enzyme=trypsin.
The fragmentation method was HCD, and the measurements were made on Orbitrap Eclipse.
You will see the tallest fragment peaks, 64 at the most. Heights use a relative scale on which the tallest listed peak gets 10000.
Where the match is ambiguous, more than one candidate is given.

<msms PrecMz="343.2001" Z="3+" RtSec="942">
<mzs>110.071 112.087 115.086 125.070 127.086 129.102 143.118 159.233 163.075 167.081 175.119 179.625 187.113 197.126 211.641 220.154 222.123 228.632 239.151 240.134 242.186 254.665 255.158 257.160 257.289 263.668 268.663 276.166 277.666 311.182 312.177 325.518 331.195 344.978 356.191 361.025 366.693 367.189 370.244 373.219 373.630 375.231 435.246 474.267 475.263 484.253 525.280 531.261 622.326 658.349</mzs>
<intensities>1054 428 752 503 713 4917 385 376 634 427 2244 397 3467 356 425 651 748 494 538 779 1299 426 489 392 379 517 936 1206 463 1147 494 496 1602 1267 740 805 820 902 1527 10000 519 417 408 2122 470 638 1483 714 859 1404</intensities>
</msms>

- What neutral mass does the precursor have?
  1026.578 Da, i.e. (m/z − 1.00728) × 3.

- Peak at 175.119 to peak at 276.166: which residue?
  The difference is 101.047, which corresponds to threonine (T), residue mass 101.048.

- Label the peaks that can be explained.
  y1 +R: 175.119
y2 +T: 276.166
y3 +P: 373.219
y3 2+: 187.113
y4 +T: 474.267
y6 +PS: 658.349
b2 +LK: 242.186
b3 +Q: 370.244
b5 2+ +PS: 277.666
y3-NH3: 356.191
y4-H2O 2+: 228.632
b5-H2O 2+: 268.663
int(KQ): 257.160
Imm-R-NH3: 112.087

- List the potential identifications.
  LKQPSTPTR, 99%

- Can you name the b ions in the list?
  b2, b3 and b5.

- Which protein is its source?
  Dual specificity mitogen-activated protein kinase kinase 2 (Map2k2, A0A8C2M187), residues 389 to 397.

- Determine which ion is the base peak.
  The ion y3 gives the peak at m/z 373.219; it corresponds to the last 3 residues (PTR), charge 1+.